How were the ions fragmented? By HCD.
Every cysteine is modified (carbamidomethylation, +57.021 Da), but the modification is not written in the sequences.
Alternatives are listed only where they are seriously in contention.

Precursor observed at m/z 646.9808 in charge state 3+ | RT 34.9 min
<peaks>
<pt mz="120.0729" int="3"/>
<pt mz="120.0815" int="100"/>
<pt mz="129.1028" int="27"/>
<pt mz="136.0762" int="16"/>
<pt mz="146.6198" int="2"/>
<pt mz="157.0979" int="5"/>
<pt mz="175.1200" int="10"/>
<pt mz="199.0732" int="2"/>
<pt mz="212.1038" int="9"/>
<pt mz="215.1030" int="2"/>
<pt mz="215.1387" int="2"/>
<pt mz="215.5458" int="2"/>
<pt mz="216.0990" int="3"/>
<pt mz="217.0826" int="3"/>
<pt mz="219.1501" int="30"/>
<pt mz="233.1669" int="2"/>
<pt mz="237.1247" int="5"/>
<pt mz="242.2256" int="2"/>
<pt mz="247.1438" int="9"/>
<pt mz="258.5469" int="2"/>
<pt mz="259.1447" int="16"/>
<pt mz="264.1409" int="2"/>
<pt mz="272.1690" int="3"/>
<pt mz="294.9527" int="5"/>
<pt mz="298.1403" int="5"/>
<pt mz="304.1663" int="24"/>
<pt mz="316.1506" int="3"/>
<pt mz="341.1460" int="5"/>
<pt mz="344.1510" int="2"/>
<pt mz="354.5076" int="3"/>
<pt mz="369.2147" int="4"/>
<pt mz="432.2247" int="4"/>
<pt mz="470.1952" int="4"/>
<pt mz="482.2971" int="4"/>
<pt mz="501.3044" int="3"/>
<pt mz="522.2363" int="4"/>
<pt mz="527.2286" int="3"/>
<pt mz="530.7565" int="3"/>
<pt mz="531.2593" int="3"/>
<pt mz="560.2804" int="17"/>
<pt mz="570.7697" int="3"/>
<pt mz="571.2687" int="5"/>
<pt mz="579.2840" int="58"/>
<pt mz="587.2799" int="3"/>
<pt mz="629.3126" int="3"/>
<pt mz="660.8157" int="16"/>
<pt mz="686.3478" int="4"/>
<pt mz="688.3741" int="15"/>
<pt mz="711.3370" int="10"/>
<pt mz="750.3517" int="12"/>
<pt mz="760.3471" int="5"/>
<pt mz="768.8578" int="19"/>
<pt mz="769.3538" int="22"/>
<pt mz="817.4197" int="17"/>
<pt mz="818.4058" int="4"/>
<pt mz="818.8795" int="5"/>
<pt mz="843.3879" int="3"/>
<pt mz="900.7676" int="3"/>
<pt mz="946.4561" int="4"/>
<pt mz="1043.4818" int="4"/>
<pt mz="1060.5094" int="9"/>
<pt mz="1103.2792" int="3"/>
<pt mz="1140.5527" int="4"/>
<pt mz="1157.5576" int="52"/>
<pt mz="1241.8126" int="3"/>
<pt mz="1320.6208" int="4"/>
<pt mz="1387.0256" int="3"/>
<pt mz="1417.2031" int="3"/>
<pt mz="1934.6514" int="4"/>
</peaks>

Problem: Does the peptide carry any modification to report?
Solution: No, there is none to report.

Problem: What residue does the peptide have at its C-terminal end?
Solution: Residue: arginine (R).

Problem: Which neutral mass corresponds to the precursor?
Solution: 1937.921 Da, which is the difference m/z − 1.00728 multiplied by 3.

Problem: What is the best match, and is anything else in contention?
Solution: GVFVDTYPNEEKQQER
ID confidence: 99%

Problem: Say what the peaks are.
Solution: {"175.1200": "y1", "432.2247": "y3", "560.2804": "y4", "688.3741": "y5", "817.4197": "y6", "946.4561": "y7", "1060.5094": "y8", "530.7565": "y8^2", "1157.5576": "y9", "579.2840": "y9^2", "1320.6208": "y10", "660.8157": "y10^2", "711.3370": "y11^2", "768.8578": "y12^2", "157.0979": "b2", "304.1663": "b3", "1043.4818": "y8-NH3", "570.7697": "y9-NH3^2", "760.3471": "y12-NH3^2", "129.1028": "a2", "199.0732": "int(DT-H2O)", "212.1038": "int(PN)", "215.1030": "int(VD)", "217.0826": "int(DT)", "219.1501": "int(VF-CO)", "247.1438": "int(VF)", "298.1403": "int(VDT-H2O)", "316.1506": "int(VDT)", "341.1460": "int(PNE)", "120.0815": "immonium F", "136.0762": "immonium Y", "531.2593": "y8^2 iso1", "769.3538": "y12^2 iso1"}

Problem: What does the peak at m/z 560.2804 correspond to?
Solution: Assignment for m/z 560.2804: y4, i.e. the last 4 residues (QQER), charge 1+.

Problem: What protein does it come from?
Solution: VIP36-like protein (LMAN2L, Q9H0V9), residues 155 to 170.

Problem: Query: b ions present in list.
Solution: b2 and b3.

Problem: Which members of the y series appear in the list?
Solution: y1, y3, y4, y5, y6, y7, y8, y9, y10, y11 and y12.